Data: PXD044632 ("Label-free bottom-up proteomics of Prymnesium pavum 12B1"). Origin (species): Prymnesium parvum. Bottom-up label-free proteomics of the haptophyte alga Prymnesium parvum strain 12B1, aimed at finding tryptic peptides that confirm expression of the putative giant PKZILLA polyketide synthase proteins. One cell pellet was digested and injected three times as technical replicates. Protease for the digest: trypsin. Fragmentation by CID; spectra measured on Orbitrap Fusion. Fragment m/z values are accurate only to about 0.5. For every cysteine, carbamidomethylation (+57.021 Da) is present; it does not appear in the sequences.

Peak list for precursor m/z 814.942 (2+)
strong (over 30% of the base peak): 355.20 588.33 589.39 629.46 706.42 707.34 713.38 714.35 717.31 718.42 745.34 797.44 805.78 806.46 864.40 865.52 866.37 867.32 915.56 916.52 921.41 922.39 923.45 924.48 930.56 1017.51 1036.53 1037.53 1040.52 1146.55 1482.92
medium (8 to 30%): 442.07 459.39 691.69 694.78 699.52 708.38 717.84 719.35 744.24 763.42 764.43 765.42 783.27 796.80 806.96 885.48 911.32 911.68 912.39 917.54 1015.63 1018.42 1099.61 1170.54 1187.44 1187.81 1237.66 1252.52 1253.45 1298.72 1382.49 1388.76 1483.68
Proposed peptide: KLLQESGEDVAQAIK
Confidence in the match: 0.99
Mods: none | Calculated monoisotopic mass: 1627.8781 Da | Cleavages seen: 10 of 14 | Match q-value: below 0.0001 | Taxon: Prymnesium parvum | Residues whose order the peaks leave open: K1-L3, G7-E8, A13-I14
Labelled peaks: b3 at 355.20, y4 at 459.39, y6 at 629.46, b6 at 699.52, y7 at 744.24, precursor-H2O++ at 805.78, b8 at 885.48, y9-H2O at 912.39, y9 at 930.56, y10 at 1017.51, y10 iso1 at 1018.42, b10 at 1099.61, y11 at 1146.55, b11 at 1170.54, b12 at 1298.72, b14 at 1482.92